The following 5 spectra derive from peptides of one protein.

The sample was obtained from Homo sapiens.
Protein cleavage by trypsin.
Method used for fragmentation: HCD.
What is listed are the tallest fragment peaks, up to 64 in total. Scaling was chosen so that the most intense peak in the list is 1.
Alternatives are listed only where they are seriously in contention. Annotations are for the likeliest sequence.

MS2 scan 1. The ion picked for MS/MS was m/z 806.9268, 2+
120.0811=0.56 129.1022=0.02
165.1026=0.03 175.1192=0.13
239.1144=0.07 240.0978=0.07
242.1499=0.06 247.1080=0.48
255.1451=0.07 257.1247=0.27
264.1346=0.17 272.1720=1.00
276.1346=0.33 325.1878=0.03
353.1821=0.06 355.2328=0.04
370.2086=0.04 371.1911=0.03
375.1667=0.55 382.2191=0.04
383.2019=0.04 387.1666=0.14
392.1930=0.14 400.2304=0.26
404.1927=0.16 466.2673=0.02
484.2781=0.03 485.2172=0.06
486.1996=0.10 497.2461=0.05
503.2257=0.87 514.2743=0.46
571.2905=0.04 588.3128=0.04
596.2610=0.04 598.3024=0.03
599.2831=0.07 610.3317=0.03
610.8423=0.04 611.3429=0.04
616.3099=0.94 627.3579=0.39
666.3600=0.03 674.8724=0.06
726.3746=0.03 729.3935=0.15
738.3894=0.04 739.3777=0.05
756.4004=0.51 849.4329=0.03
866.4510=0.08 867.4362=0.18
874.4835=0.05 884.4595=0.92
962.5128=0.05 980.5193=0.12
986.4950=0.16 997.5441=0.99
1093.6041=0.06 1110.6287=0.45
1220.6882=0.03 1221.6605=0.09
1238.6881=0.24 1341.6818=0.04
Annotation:
175.1192,y1
272.1720,y2
400.2304,y3
514.2743,y4
627.3579,y5
756.4004,y6
884.4595,y7
997.5441,y8
1110.6287,y9
1238.6881,y10
247.1080,b2
375.1667,b3
503.2257,b4
616.3099,b5
729.3935,b6
986.4950,b8
1341.6818,b11
255.1451,y2-NH3
382.2191,y3-H2O
383.2019,y3-NH3
497.2461,y4-NH3
610.3317,y5-NH3
738.3894,y6-H2O
739.3777,y6-NH3
866.4510,y7-H2O
867.4362,y7-NH3
980.5193,y8-NH3
1093.6041,y9-NH3
1221.6605,y10-NH3
610.8423,y10-H2O++
674.8724,y11-H2O++
485.2172,b4-H2O
486.1996,b4-NH3
598.3024,b5-H2O
599.2831,b5-NH3
588.3128,a5
242.1499,int(QL)
257.1247,int(QQ)
276.1346,int(FQ)
353.1821,int(LQE-H2O)
355.2328,int(QLL)
370.2086,int(QQL)
371.1911,int(LQE)
404.1927,int(FQQ)
484.2781,int(LLQE)
120.0811,F immonium
611.3429,y10-H2O++ isotope
Putative peptide: [Acetyl]-GFQQLLQELNQPR
Confidence in the match: 0.99
Other candidates: none

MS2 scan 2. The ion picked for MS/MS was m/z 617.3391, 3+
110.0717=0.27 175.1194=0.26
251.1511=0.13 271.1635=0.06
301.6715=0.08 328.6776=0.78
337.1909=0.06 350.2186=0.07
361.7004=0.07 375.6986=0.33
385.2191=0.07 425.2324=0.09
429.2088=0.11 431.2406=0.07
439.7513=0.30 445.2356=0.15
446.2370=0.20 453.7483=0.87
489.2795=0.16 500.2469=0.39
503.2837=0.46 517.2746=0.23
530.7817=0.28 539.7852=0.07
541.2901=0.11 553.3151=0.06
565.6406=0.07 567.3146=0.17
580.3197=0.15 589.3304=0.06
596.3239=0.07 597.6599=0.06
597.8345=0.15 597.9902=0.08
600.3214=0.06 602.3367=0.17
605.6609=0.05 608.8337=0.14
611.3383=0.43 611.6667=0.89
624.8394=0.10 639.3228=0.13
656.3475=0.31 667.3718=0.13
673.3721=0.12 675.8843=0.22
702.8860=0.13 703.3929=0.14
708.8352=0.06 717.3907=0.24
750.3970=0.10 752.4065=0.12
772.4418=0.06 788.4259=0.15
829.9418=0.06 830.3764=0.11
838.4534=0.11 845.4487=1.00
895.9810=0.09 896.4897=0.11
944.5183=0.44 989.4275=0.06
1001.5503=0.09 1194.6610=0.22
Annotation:
175.1194,y1
602.3367,y5
301.6715,y5++
673.3721,y6
337.1909,y6++
772.4418,y7
944.5183,y9
1001.5503,y10
675.8843,y13++
385.2191,b3
500.2469,b4
750.3970,b6
375.6986,b6++
425.2324,b7++
453.7483,b8++
539.7852,b10++
624.8394,b12++
838.4534,b16++
656.3475,y6-NH3
328.6776,y6-NH3++
667.3718,y13-NH3++
445.2356,b8-NH3++
530.7817,b10-H2O++
580.3197,b11-H2O++
829.9418,b16-NH3++
611.3383,precursor-H2O+++
611.6667,precursor-NH3+++
251.1511,int(LH)
350.2186,int(LHV)
110.0717,H immonium
Putative peptide: RVEDLHVGATVAPSSRR
Confidence in the match: 0.99
Other candidates: none

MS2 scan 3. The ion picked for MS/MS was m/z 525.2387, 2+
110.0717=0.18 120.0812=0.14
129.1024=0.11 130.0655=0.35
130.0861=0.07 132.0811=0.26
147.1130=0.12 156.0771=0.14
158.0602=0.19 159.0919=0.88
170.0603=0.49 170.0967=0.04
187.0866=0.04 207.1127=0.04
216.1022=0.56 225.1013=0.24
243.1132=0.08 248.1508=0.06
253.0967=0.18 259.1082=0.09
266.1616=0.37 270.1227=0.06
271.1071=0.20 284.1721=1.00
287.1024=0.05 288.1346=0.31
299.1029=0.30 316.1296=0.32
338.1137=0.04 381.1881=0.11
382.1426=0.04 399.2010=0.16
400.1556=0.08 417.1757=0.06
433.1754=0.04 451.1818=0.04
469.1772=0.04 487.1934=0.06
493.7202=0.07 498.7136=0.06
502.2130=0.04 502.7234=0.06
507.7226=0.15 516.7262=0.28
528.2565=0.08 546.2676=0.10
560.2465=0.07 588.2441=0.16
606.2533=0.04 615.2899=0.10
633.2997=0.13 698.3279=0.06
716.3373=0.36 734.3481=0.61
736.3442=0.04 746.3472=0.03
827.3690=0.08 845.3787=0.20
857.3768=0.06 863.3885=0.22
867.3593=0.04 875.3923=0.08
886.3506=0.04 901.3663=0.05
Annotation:
147.1130,y1
284.1721,y2
399.2010,y3
546.2676,y4
633.2997,y5
734.3481,y6
863.3885,y7
316.1296,b2
417.1757,b3
129.1024,y1-H2O
130.0861,y1-NH3
266.1616,y2-H2O
381.1881,y3-H2O
528.2565,y4-H2O
615.2899,y5-H2O
716.3373,y6-H2O
845.3787,y7-H2O
288.1346,a2
516.7262,precursor-NH3++
451.1818,int(TSFN[Deamidated])
487.1934,int(SFN[Deamidated]H)
110.0717,H immonium
120.0812,F immonium
159.0919,W immonium
Putative peptide: WETSFN[Deamidated]HK
Confidence in the match: 0.99
Other candidates: none

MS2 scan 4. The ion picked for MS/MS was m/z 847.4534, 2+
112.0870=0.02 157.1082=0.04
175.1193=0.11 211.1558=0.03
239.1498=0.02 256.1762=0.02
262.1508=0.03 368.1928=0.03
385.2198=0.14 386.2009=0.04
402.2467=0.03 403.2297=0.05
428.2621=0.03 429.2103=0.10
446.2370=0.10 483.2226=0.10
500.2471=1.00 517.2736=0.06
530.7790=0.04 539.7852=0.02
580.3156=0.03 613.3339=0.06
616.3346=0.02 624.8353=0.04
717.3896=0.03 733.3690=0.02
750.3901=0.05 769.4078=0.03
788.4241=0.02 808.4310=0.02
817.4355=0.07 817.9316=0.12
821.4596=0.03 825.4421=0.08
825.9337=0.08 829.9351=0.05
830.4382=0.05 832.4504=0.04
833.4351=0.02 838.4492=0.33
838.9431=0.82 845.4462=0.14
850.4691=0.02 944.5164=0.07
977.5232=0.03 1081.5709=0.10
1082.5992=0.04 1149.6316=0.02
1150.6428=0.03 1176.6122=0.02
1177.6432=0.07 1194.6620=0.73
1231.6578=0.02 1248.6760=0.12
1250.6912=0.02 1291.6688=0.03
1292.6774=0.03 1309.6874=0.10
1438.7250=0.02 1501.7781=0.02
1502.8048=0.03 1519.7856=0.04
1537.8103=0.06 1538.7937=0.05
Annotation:
175.1193,y1
262.1508,y2
446.2370,y4
517.2736,y5
616.3346,y6
717.3896,y7
788.4241,y8
845.4462,y9
944.5164,y10
1081.5709,y11
1194.6620,y12
1309.6874,y13
1438.7250,y14
1537.8103,y15
769.4078,y15++
256.1762,b2
385.2198,b3
500.2471,b4
613.3339,b5
750.3901,b6
977.5232,b9
539.7852,b10++
1177.6432,b11
1248.6760,b12
624.8353,b12++
1519.7856,b15
157.1082,y1-H2O
429.2103,y4-NH3
386.2009,y8-NH3++
1291.6688,y13-H2O
1292.6774,y13-NH3
239.1498,b2-NH3
368.1928,b3-NH3
483.2226,b4-NH3
733.3690,b6-NH3
530.7790,b10-H2O++
580.3156,b11-H2O++
1231.6578,b12-NH3
1501.7781,b15-H2O
1149.6316,a11
838.4492,precursor-H2O++
838.9431,precursor-NH3++
112.0870,R-NH3 immonium
1150.6428,a11 isotope
Putative peptide: RVEDLHVGATVAPSSR
Confidence in the match: 0.99
Other candidates: none

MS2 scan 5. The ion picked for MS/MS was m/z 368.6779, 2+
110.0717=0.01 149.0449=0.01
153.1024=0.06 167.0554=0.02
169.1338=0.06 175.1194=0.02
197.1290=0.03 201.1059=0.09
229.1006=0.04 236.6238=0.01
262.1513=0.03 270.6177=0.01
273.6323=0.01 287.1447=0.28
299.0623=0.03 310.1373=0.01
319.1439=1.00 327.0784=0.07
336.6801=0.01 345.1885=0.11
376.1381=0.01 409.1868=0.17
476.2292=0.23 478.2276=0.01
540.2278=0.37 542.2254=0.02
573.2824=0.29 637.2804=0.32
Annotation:
175.1194,y1
262.1513,y2
409.1868,y3
540.2278,y4
270.6177,y4++
637.2804,y5
319.1439,y5++
197.1290,b2
345.1885,y3-CH4SO
476.2292,y4-CH4SO
573.2824,y5-CH4SO
287.1447,y5-CH4SO++
310.1373,y5-H2O++
169.1338,a2
336.6801,precursor-CH4SO++
201.1059,int(PM-CO)
229.1006,int(PM)
376.1381,int(PMM[Oxidation])
Putative peptide: VPMM[Oxidation]SR
Confidence in the match: 0.95
Other candidates: none

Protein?
Plasma serine protease inhibitor (SERPINA5, P05154).

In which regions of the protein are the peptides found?
RVEDLHVGATVAPSSR (30-45), RVEDLHVGATVAPSSRR (30-46), GFQQLLQELNQPR (110-122), WETSFNHK (209-216), VPMMSR (233-238).

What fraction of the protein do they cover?
44 out of 406 residues (11%).